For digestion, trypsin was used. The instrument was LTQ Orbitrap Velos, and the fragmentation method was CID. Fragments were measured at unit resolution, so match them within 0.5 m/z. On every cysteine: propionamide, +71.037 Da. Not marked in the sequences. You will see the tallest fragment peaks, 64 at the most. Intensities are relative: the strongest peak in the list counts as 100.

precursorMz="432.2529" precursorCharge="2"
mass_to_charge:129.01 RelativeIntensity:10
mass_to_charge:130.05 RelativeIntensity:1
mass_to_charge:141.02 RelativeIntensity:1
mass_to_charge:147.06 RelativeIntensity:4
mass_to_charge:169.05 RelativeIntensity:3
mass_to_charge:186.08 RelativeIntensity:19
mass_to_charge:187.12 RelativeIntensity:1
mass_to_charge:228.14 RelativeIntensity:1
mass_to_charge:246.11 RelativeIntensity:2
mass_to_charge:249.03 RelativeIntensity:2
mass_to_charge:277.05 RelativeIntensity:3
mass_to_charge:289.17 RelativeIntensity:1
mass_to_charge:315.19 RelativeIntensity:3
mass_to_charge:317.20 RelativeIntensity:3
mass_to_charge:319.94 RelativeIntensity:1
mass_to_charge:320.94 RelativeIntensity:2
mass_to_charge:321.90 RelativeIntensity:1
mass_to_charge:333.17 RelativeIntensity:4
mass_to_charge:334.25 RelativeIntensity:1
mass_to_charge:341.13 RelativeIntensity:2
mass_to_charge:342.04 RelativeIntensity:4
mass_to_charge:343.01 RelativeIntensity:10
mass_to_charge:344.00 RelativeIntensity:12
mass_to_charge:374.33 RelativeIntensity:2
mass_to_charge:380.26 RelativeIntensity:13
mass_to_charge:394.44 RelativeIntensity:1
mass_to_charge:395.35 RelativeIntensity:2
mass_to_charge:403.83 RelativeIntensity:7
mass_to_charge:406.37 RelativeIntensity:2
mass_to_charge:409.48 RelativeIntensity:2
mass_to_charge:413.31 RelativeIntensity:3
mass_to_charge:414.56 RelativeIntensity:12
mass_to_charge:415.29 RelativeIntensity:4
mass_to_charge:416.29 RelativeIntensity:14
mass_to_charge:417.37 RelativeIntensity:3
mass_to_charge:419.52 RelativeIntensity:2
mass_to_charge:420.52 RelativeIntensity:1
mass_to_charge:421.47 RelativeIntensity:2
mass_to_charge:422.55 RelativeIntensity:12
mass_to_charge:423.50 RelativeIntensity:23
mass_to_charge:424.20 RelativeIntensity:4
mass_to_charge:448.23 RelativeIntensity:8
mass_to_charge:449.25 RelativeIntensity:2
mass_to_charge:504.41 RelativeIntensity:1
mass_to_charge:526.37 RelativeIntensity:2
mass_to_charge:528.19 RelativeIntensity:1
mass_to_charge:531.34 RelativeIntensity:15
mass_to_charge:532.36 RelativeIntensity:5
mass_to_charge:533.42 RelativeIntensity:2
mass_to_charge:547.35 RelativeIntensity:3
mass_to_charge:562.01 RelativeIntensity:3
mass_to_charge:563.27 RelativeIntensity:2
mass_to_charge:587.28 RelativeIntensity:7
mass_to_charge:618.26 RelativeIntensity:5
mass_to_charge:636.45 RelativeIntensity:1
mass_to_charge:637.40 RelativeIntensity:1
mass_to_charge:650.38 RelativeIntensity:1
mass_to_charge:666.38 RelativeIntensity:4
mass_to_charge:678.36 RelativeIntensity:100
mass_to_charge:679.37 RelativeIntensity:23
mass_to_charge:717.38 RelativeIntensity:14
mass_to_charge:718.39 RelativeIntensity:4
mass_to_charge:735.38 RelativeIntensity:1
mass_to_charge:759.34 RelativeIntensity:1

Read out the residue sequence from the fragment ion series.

Taking the precursor at m/z 432.2529 with its charge of 2+, we get a neutral mass of 862.491 Da.

y series (read from the C-terminus; start 19.018, water plus a proton):
y1 147.06: +128.04 = K/Q
y2 246.11: +99.05 = V
y3 317.20: +71.09 = A
y4 416.29: +99.09 = V
y5 531.34: +115.05 = D
y6 678.36: +147.02 = F
From the final y ion to the full peptide (MH+): 185.14 = possibly A + N, or G + K/Q (order not shown)

From a start of one proton (1.007), the b ions read from the N-terminal end:
b2 186.08: +185.07 = possibly A + N, or G + K/Q (order not shown)
b3 333.17: +147.09 = F
b4 448.23: +115.06 = D
b5 547.35: +99.12 = V
b6 618.26: +70.91 = A
b7 717.38: +99.12 = V
Beyond the last b ion, up to the whole peptide (MH+, less water): 128.11 = K/Q

From these steps alone: (185.07 Da)FDVAV(K/Q).

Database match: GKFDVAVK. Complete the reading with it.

185.07: GK, 185.116 by calculation
The whole peptide comes to 862.491 Da, against 862.491 measured.

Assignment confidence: 0.99
Annotation:
129.01 → y1-H2O
147.06 → y1
169.05 → b2-NH3
186.08 → b2
246.11 → y2
315.19 → b3-H2O
317.20 → y3
333.17 → b3
403.83 → y7++
416.29 → y4
417.37 → y4 13C
423.50 → prec-H2O++
448.23 → b4
449.25 → b4 13C
531.34 → y5
532.36 → y5 13C
547.35 → b5
618.26 → b6
678.36 → y6
679.37 → y6 13C
717.38 → b7
718.39 → b7 13C